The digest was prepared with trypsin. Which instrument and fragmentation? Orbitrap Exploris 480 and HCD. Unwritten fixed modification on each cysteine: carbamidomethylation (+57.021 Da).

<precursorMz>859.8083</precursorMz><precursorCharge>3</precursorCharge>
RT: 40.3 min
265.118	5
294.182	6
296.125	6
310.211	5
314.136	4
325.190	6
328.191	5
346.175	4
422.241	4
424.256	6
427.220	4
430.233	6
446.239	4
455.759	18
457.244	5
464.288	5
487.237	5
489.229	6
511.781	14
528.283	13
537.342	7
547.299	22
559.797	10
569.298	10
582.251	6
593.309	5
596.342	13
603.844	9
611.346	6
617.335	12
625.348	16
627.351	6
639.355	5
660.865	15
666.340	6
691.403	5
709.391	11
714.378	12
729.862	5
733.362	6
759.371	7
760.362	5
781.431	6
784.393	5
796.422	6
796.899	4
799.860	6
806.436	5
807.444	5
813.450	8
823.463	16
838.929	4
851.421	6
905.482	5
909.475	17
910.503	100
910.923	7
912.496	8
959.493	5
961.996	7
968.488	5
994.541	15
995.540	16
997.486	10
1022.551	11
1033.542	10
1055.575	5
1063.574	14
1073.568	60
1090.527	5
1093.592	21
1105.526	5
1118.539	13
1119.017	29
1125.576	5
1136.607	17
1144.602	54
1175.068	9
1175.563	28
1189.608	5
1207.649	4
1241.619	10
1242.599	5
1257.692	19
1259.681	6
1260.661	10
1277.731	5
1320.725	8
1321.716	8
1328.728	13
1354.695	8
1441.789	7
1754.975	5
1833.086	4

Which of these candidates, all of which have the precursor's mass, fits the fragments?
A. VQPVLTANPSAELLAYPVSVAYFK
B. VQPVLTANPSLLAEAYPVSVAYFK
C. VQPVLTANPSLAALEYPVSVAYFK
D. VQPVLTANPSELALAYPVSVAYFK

It is D, VQPVLTANPSELALAYPVSVAYFK. b and y ions matched to peaks: 17 for A, 14 for B, 13 for C and 19 for D.

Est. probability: 0.90
Fragment ions:
ion	m/z
y2+	294.182
y3+	457.244
y4+	528.283
y5+	627.351
y6+	714.378
y7+	813.450
y8+	910.503
y8++	455.759
y9+	1073.568
y10+	1144.602
y11+	1257.692
y12+	1328.728
y13+	1441.789
b3+	325.190
b4+	424.256
b5+	537.342
b8+	823.463
b11+	1136.607
b13+	1320.725
y7-NH3+	796.422
y9-H2O+	1055.575
y18-NH3++	961.996
b7-H2O+	691.403
b8-NH3+	806.436
PSE-H2O internal	296.125
PVL internal	310.211
PSE internal	314.136
PSEL internal	427.220
PVLTAN internal	596.342
PSELAL internal	611.346
PVSVAY internal	617.335